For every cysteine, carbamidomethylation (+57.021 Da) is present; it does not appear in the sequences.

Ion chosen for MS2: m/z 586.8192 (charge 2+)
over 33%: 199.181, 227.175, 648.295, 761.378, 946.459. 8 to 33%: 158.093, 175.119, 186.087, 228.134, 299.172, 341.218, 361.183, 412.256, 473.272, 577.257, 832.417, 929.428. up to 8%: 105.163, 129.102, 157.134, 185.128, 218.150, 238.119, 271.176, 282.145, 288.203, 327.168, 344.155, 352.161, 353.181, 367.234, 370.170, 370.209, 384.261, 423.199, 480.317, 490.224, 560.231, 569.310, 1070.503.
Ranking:
* LINALASEGER [confident]
Formula: C49H85N15O18 | Calculated mass: 1171.6197 Da | Mass error: +3.5 ppm | Matched intensity: 87% | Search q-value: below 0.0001 | Residues the ladder does not order: G9-E10
Ions assigned:
199.181 → a2+
946.459 → y9+
648.295 → y6+
761.378 → y7+
227.175 → b2+
299.172 → internal-INA
832.417 → y8+
577.257 → y5+
341.218 → b3+
175.119 → y1+
361.183 → y3+
158.093 → y1-NH3+
186.087 → internal-NA
412.256 → b4+
228.134 → internal-IN
929.428 → y9-NH3+
490.224 → y4+
185.128 → internal-AL
344.155 → y3-NH3+
370.209 → internal-NALA
157.134 → internal-AL-CO
384.261 → a4+
560.231 → y5-NH3+

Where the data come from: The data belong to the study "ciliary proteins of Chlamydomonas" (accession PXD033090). Species sampled: Chlamydomonas reinhardtii. The sample: strain: 21gr (CC-1690, mt+); genotype: wild type; material: cilia. For digestion, trypsin was used. The instrument was Q Exactive HF, and the fragmentation method was HCD.